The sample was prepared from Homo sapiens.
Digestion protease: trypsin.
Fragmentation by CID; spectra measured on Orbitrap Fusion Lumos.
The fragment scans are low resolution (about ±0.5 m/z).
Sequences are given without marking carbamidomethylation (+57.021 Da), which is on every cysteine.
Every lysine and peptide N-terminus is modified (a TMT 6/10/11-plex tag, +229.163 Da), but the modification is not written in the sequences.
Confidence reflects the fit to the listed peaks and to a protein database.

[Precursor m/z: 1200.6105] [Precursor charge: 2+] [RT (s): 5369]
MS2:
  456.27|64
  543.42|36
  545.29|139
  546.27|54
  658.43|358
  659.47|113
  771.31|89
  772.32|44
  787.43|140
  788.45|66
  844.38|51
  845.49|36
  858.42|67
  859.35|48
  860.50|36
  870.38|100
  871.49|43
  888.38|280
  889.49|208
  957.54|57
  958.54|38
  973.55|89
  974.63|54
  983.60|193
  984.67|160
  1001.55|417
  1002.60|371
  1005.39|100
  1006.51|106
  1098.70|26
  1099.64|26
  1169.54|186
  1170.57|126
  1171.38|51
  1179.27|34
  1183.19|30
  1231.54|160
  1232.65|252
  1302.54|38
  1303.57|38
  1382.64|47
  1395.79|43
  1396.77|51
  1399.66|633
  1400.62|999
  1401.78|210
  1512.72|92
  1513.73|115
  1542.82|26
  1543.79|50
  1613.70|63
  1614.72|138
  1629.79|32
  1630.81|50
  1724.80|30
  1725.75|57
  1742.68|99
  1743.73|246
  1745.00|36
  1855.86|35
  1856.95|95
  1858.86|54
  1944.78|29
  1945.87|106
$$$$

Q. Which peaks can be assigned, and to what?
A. y5 at 545.29, y7 at 771.31, y8 at 858.42, y9 at 1005.39, y11 at 1231.54, y12 at 1302.54, y13 at 1399.66, y14 at 1512.72, y15 at 1613.70, y16 at 1742.68, y18 at 1944.78, b2 at 456.27, b3 at 543.42, b4 at 658.43, b5 at 787.43, b6 at 888.38, b7 at 1001.55, b8 at 1098.70, b9 at 1169.54, b11 at 1395.79, b12 at 1542.82, b13 at 1629.79, b15 at 1855.86, y13-NH3 at 1382.64, y16-H2O at 1724.80, y16-NH3 at 1725.75, b6-H2O at 870.38, b7-H2O at 983.60, a7 at 973.55, y5 iso1 at 546.27, b4 iso1 at 659.47, y7 iso1 at 772.32, b5 iso1 at 788.45, y8 iso1 at 859.35, b9 iso1 at 1170.57, y12 iso1 at 1303.57

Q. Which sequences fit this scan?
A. ILSDETLPAPEFSPEPESGR [0.99]

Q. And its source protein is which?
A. Alpha-1B-glycoprotein (A1BG, P04217), residues 300 to 319.

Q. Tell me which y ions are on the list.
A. y5, y7, y8, y9, y11, y12, y13, y14, y15, y16 and y18.